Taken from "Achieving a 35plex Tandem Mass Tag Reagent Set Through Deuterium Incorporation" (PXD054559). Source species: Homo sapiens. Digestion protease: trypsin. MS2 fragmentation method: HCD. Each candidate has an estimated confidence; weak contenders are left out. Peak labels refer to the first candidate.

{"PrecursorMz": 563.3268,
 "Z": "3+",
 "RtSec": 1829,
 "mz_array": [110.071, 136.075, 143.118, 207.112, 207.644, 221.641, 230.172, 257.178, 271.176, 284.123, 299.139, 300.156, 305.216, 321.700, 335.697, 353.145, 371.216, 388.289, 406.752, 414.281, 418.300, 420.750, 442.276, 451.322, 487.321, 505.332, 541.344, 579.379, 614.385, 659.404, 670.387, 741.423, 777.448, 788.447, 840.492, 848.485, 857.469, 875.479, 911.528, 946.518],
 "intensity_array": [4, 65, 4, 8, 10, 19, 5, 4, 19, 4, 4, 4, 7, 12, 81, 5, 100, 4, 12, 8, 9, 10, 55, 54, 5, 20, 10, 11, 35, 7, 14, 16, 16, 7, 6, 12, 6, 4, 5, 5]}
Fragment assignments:
ion	m/z
y1 +K[TMTpro]	451.322
y2 +Y	614.385
y3 +Y	777.448
y4 +A	848.485
b1 +[TMTpro]-H	442.276
b1 2+	221.641
b2 +V	541.344
b2 2+	271.176
b3 +E	670.387
b3 2+	335.697
b4 +A	741.423
b4 2+	371.216
b5 +V	840.492
b5 2+	420.750
b6 +A	911.528
a1	414.281
internal VEA	300.156
imm. H	110.071
imm. Y	136.075
cleaved tag	305.216
Sequence: [TMTpro]-HVEAVAYYK[TMTpro], very strong
Mods: a TMTpro tag on the N-terminus and a TMTpro tag on K9; Elemental formula: C67[13C]14H124N14[15N]4O20; Calculated monoisotopic mass: 1686.9590 Da; Share of listed intensity explained: 79%; Bond coverage: 8 of 8; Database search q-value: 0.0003; Protein: Small glutamine-rich tetratricopeptide repeat-containing protein alpha (SGTA, O43765); Neutral mass: 1686.959 Da; Order taken from the database: none